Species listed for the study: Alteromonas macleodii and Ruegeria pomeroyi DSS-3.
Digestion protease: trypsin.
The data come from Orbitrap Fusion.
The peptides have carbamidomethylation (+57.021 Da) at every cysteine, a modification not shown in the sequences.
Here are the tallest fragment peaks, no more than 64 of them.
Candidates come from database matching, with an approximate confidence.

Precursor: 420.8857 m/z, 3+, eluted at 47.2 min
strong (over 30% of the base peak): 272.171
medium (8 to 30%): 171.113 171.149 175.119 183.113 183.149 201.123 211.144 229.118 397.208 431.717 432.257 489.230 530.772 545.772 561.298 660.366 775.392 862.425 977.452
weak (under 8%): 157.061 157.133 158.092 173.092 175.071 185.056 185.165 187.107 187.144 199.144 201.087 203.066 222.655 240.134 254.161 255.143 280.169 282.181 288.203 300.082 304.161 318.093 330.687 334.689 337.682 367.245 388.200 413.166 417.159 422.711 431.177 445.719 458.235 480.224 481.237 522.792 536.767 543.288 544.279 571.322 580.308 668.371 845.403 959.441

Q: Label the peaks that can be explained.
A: y1-NH3 (158.09), b2 (171.11), internal DS-CO (175.07), y1 (175.12), internal DS-H2O (185.06), internal LD-CO (201.12), internal DS (203.07), internal LD (229.12), internal DSD-H2O (300.08), y2 (304.16), internal DSD (318.09), y5²⁺ (330.69), y6²⁺ (388.20), y10³⁺ (397.21), internal DSDV (417.16), y7-H2O²⁺ (422.71), internal LDSD (431.18), y7²⁺ (431.72), y3 (432.26), y8-H2O²⁺ (480.22), y8²⁺ (489.23), y9-H2O²⁺ (536.77), y4-H2O (543.29), y9²⁺ (545.77), y4 (561.30), y5 (660.37), y6 (775.39), y7-NH3 (845.40), y7 (862.43), y8-H2O (959.44), y8 (977.45)

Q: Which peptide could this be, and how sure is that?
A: AVLDSDVEKER
Confidence in the match: high